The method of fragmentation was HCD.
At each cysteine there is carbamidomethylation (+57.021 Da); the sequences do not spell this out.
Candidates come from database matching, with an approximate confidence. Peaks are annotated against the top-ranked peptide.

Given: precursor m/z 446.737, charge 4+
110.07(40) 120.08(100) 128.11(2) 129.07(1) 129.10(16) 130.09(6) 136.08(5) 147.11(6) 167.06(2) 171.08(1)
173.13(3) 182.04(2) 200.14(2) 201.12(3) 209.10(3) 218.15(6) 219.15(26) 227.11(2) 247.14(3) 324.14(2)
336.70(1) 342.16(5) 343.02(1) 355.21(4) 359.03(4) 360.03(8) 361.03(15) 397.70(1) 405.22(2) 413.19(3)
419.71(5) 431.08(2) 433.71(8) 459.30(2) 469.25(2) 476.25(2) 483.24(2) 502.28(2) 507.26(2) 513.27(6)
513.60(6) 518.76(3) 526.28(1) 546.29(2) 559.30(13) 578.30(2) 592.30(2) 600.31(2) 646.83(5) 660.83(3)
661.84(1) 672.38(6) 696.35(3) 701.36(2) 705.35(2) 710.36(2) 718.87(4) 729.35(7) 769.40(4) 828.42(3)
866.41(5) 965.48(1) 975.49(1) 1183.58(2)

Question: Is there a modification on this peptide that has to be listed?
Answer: None.

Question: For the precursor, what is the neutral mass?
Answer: Using (m/z − 1.00728) × 4, the mass is 1782.919 Da.

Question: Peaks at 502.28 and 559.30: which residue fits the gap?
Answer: The difference is 57.02, which corresponds to glycine (G), residue mass 57.02.

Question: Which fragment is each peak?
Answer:
147.11  y1+
218.15  y2+
355.21  y3+
502.28  y4+
559.30  y5+
672.38  y6+
336.70  y6++
405.22  y7++
661.84  y11++
718.87  y12++
769.40  y13++
513.27  y13+++
546.29  y14+++
247.14  b2+
975.49  b8+
129.10  y1-H2O+
130.09  y1-NH3+
200.14  y2-H2O+
201.12  y2-NH3+
710.36  y12-NH3++
219.15  a2+
209.10  int HA
342.16  int GFH
413.19  int GFHA
110.07  imm. H
120.08  imm. F
513.60  y13+++ M+1

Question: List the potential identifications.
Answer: FVTNERVEHIGFHAK
Confidence in the match: 0.99

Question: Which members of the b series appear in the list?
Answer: b2 and b8.